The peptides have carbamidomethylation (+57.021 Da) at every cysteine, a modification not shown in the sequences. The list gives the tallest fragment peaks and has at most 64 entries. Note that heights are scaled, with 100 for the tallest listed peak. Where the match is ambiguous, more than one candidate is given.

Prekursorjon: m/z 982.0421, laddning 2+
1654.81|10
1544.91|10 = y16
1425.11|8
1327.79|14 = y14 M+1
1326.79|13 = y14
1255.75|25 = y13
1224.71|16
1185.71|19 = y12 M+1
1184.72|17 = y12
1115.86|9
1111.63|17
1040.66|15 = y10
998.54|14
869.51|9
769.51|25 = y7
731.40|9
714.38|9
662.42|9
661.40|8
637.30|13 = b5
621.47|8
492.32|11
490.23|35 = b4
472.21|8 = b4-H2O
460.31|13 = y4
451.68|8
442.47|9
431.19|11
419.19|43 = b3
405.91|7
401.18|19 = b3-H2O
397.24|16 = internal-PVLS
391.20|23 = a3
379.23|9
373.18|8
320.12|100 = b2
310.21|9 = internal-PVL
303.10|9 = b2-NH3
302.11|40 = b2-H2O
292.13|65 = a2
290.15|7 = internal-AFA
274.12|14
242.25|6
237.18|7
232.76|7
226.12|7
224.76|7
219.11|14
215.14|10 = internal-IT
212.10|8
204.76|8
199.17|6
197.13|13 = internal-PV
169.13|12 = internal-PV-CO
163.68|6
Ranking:
* (ac)-NYVAFAAGSGITPVLSILK [moderate]

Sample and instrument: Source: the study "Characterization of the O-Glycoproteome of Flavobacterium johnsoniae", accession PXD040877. Sample origin: Flavobacterium johnsoniae UW101. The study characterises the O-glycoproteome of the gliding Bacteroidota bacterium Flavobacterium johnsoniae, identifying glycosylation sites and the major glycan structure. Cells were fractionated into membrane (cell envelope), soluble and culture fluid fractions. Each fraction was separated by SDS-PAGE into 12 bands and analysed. The sample: strain: UW101; material: soluble fraction; extract: SDS-PAGE gel bands, trypsin digest. Proteins were subjected to digestion with trypsin. Recorded on Orbitrap Fusion Lumos.